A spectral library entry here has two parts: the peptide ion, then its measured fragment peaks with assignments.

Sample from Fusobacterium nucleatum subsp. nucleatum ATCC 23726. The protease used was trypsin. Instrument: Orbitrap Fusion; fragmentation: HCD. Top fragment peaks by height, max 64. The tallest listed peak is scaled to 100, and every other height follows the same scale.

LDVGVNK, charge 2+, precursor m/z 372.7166
84.045	4	?
84.081	20	imm K-NH3
86.097	89	imm L/I
101.071	5	?
102.055	4	?
104.053	5	?
110.072	5	?
115.087	4	?
120.081	100	?
129.103	64	y1-H2O
130.087	24	y1-NH3
136.076	15	?
141.102	4	?
147.113	41	y1
157.098	11	?
157.134	5	?
158.093	5	?
161.038	4	?
169.134	8	?
173.129	4	?
175.119	26	?
181.061	3	?
183.113	16	?
183.150	6	?
185.165	4	?
187.108	13	?
197.129	24	?
198.088	4	?
198.124	4	?
199.181	21	?
201.106	3	?
201.124	17	a2
209.093	9	?
211.145	6	?
215.103	13	?
215.140	6	?
217.065	6	?
218.151	7	?
226.119	24	?
227.176	5	?
229.119	10	b2
234.145	4	?
243.146	5	y2-H2O
244.130	17	y2-NH3
246.128	6	?
258.146	4	?
260.198	11	?
261.156	40	y2
262.086	4	?
266.151	6	?
271.141	5	int(GVN)
272.125	23	int(DVG)
274.188	7	?
310.177	4	b3-H2O
325.188	3	?
343.198	4	y3-NH3
343.235	4	?
354.215	6	?
360.225	5	y3
417.247	14	y4
484.325	4	?
516.315	6	y5
565.256	4	?
631.342	4	y6
Confidence: very strong, 99%

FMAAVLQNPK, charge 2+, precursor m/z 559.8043
120.081	31	imm F
129.102	37	y1-H2O
147.113	5	y1
158.097	7	?
167.082	13	?
169.134	21	?
173.450	5	?
175.119	6	?
185.092	19	?
186.124	9	?
197.129	6	?
198.124	4	?
203.085	5	?
203.103	35	?
203.118	100	?
214.119	13	?
215.139	10	?
216.135	28	?
226.155	7	y2-H2O
228.135	23	?
233.096	33	?
242.150	22	int(AAV)
243.080	5	?
243.109	6	?
244.166	23	y2
245.132	5	?
251.122	70	a2
261.091	23	?
274.123	7	int(MAA)
279.117	29	b2
282.182	5	?
313.188	4	?
327.203	17	?
328.170	4	?
329.219	8	?
331.198	11	?
339.167	4	?
341.183	9	y3-NH3
341.220	5	int(VLQ)
350.154	16	b3
355.235	6	int(AAVL)
356.165	5	?
356.194	8	int(LQN)
358.209	22	y3
414.236	7	?
418.231	10	?
425.187	4	?
452.215	5	?
468.257	5	y4-H2O
469.242	8	y4-NH3
470.208	5	?
486.269	11	y4
517.310	10	?
531.315	11	?
569.277	5	?
599.353	27	y5
604.368	5	?
630.390	7	?
698.421	17	y6
744.435	15	?
769.459	18	y7
840.496	36	y8
873.481	24	?
1004.522	8	?
Confidence: very strong, 99%

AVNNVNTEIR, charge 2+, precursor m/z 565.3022
110.071	27	?
129.102	8	?
130.086	7	?
143.118	86	a2
147.113	11	?
155.082	4	?
171.113	30	b2
173.454	8	?
175.119	26	y1
184.072	10	?
195.040	4	?
201.099	6	int(NN-CO)
209.104	4	?
212.067	12	?
214.119	9	int(VN)
216.098	6	int(NT)
217.134	4	?
229.094	27	int(NN)
252.110	4	?
262.131	7	?
271.177	6	y2-NH3
280.141	9	?
285.156	9	b3
288.204	36	y2
294.182	4	?
311.136	8	?
328.162	12	int(VNN)
354.178	10	?
365.146	5	?
382.173	9	b4-NH3
391.235	7	?
399.200	7	b4
417.247	8	y3
438.174	4	?
448.257	15	?
453.247	5	?
463.224	4	?
493.251	13	?
518.295	23	y4
580.249	4	?
594.265	4	?
595.268	5	?
614.327	6	y5-H2O
615.313	17	y5-NH3
619.366	5	?
632.338	100	y5
642.323	5	?
675.376	4	?
731.407	43	y6
736.339	4	?
737.342	6	?
741.391	5	?
811.397	4	?
828.424	8	y7-NH3
845.450	35	y7
847.438	6	?
848.436	12	?
855.434	7	?
856.426	5	?
925.442	5	?
942.466	24	y8-NH3
959.493	75	y8
970.460	8	?
1069.529	9	?
Confidence: very strong, 99%

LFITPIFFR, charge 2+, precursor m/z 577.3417
110.071	2	?
120.081	62	imm F
129.102	5	?
130.086	2	?
136.076	4	?
143.118	4	?
147.113	3	?
157.134	2	?
158.092	4	y1-NH3
159.092	2	?
171.113	4	int(TP-CO)
173.448	6	?
173.457	8	?
175.119	22	y1
183.149	13	int(PI-CO)
185.129	2	?
187.144	7	int(IT-CO)
197.128	3	int(IT-H2O)
199.107	2	int(TP)
199.181	2	?
200.140	2	?
201.124	2	?
211.144	14	int(PI)
215.139	14	int(IT)
233.151	2	?
233.165	100	a2
260.197	2	?
261.160	59	b2
267.150	4	int(FF-CO)
277.118	2	?
289.134	2	?
294.182	3	int(ITP-H2O)
295.145	3	int(FF)
305.161	5	y2-NH3
312.193	4	int(ITP)
322.188	5	y2
340.201	12	y5++
358.213	11	int(PIF)
362.208	5	int(FIT)
374.245	2	b3
452.230	11	y3-NH3
459.261	4	int(FITP)
469.256	18	y3
477.287	3	?
505.282	2	int(PIFF)
582.341	11	y4
619.361	2	?
647.339	3	?
661.382	2	?
662.368	8	y5-NH3
679.394	83	y5
719.393	2	?
732.417	5	?
736.415	18	?
762.430	3	y6-H2O
763.417	3	y6-NH3
780.442	52	y6
790.427	3	?
810.460	4	?
848.423	2	?
849.500	6	?
875.515	5	y7-H2O
893.525	76	y7
1040.594	12	y8
Confidence: very strong, 99%

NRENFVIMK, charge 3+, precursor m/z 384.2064
110.071	3	?
119.049	4	?
120.081	100	imm F
129.102	43	y1-H2O
130.086	39	y1-NH3
136.076	47	?
147.113	70	y1
158.093	3	?
169.134	30	?
173.129	10	?
175.119	10	?
185.165	14	int(VI-CO)
197.129	6	?
201.124	27	?
212.103	3	?
212.115	4	?
213.160	10	int(VI)
215.139	5	?
217.137	27	int(IM-CO)
219.150	5	int(FV-CO)
226.083	3	?
229.119	11	?
233.092	5	?
237.099	5	?
245.132	4	int(IM)
247.145	3	int(FV)
251.103	5	?
254.125	22	b2-NH3
260.143	9	y2-H2O
261.127	3	y2-NH3
270.122	4	?
271.152	14	b2
278.154	62	y2
279.098	4	?
282.614	3	?
308.646	3	?
310.177	6	?
322.188	6	?
328.130	6	?
328.187	4	?
365.158	3	?
366.142	4	?
372.200	10	a3
376.689	4	?
377.223	4	?
391.238	17	y3
400.195	17	b3
410.179	4	?
469.216	9	?
480.185	5	?
486.243	23	a4
490.307	7	y4
497.211	17	b4-NH3
502.242	4	?
512.226	4	?
514.237	59	b4
538.263	5	?
566.294	3	?
616.285	9	?
627.253	4	?
633.311	53	a5
644.281	6	b5-NH3
661.307	15	b5
715.353	5	?
Confidence: very strong, 99%